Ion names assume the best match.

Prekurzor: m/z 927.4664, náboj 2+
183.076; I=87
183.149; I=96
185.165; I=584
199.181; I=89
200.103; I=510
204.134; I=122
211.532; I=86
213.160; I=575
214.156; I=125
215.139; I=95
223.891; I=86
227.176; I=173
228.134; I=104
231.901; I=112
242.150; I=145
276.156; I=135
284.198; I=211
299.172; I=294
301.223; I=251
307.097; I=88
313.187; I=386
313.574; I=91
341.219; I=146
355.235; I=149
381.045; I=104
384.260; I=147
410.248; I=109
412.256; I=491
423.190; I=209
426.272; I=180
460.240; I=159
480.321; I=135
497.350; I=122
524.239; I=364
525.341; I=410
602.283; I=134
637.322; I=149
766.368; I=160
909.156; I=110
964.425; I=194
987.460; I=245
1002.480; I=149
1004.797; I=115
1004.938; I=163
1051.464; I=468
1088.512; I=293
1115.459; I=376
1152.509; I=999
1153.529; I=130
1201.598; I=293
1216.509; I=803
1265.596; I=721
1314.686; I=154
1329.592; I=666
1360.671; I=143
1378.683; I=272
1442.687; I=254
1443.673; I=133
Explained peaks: 276.156 = y2, 423.190 = y3, 524.239 = y4, 637.322 = y5, 766.368 = y6, 1115.459 = y9, 1216.509 = y10, 1329.592 = y11, 1442.687 = y12, 213.160 = b2, 284.198 = b3, 412.256 = b4, 525.341 = b5, 460.240 = y4-CH4SO, 964.425 = y8-CH4SO, 1051.464 = y9-CH4SO, 1152.509 = y10-CH4SO, 1265.596 = y11-CH4SO, 1378.683 = y12-CH4SO, 185.165 = a2, 384.260 = a4, 299.172 = internal-VAQ, 313.187 = internal-AQL, 355.235 = internal-QLL, 426.272 = internal-AQLL
Sequence: IVAQLLTSM[+15.9949]DELTM[+15.9949]EK
ID confidence: 99%
Elemental formula: C78H136N18O29S2 | Theoretical neutral mass: 1852.9162 Da | Error: +1.1 ppm | Cleavages seen: 11 of 15 | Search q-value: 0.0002 | Organism: Saccharomyces cerevisiae | Measured neutral mass: 1852.918 Da

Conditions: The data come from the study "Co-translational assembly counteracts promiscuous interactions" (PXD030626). Taxon: Saccharomyces cerevisiae. Sample conditions: material: affinity pull-down eluate. Proteolytic enzyme: trypsin. The mass spectrometer was Orbitrap Fusion Lumos. Processing: isotope clusters collapsed and converted to charge 1; other peaks left as measured.